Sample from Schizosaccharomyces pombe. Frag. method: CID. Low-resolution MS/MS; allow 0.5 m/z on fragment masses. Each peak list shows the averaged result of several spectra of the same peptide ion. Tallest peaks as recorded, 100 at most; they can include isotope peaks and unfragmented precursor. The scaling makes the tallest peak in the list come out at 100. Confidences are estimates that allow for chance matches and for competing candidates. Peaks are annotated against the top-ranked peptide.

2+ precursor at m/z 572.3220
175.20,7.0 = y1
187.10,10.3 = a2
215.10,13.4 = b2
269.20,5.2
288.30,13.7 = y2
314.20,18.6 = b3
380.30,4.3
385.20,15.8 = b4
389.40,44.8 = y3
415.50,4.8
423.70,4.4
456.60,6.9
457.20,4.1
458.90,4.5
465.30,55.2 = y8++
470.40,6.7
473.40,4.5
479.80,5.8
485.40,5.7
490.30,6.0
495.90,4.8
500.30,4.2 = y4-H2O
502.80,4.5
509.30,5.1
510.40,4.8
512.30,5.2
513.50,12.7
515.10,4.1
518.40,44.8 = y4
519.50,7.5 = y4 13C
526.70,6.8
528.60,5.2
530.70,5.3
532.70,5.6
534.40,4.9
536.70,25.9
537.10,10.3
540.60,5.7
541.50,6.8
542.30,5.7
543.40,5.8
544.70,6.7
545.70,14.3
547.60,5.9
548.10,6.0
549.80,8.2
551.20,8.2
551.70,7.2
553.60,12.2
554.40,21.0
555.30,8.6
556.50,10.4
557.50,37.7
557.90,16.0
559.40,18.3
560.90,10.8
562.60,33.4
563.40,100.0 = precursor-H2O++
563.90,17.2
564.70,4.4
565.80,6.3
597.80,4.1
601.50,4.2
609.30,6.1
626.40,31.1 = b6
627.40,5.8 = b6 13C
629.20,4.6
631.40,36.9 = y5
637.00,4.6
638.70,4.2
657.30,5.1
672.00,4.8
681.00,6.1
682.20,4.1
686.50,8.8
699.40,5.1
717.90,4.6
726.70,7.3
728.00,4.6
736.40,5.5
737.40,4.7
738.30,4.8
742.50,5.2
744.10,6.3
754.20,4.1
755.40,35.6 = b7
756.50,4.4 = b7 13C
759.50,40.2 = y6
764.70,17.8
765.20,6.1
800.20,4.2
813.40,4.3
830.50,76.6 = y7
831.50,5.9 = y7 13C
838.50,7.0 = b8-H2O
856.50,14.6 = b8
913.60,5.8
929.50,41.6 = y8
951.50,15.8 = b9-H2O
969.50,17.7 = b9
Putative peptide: DVVAQLETIR
Reliability: 0.99
Lower-ranked matches: -
Protein match: Transcription initiation factor TFIID subunit 2 (taf2, P87121)
Position in protein: 730-739
Residues whose order the peaks leave open: D1-V2